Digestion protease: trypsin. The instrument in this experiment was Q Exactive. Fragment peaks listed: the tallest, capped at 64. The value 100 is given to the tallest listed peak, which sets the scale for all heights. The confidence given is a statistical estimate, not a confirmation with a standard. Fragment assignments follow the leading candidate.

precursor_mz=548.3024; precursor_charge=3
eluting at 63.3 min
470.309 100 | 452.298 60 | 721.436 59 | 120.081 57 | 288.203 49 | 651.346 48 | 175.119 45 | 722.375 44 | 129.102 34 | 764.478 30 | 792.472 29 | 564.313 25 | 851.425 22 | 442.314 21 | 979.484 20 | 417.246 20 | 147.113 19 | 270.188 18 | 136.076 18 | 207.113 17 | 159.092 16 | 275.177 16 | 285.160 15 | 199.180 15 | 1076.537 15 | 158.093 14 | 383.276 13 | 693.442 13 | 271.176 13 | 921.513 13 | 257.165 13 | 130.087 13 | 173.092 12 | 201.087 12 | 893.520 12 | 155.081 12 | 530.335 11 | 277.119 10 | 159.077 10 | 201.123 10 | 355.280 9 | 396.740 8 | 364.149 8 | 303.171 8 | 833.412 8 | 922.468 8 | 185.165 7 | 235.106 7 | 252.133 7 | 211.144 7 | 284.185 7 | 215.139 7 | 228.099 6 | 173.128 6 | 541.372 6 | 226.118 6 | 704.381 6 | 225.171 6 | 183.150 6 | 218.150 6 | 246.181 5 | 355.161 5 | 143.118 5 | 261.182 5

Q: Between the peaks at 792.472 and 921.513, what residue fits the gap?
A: Difference 129.041, in line with glutamate (E) (residue mass 129.043).

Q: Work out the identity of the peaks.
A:
y(1) 175.119
y(2) 288.203
y(3) 417.246
y(4) 564.313
y(5) 651.346
y(7) 851.425
y(8) 922.468
y(9) 979.484
y(10) 1076.537
b(3) 383.276
b(4) 470.309
b(5)++ 284.185
b(7) 721.436
b(8) 792.472
b(8)++ 396.740
b(9) 921.513
y(1)-NH3 158.093
y(2)-NH3 271.176
y(7)-H2O 833.412
b(4)-H2O 452.298
b(5)-H2O++ 275.177
a(3) 355.280
a(4) 442.314
a(7) 693.442
a(8) 764.478
a(9) 893.520
int. PG 155.081
int. AS 159.077
int. AE-CO 173.092
int. LS-CO 173.128
int. AE 201.087
int. LS 201.123
int. SF-CO 207.113
int. PGA 226.118
int. SF 235.106
int. PPG 252.133
int. FE 277.119
int. PGAE 355.161
int. SFE 364.149
F immonium 120.081

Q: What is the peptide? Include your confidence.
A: RLLSPPGAEASFELR (99%)

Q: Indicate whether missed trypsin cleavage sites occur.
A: 1, namely after R1.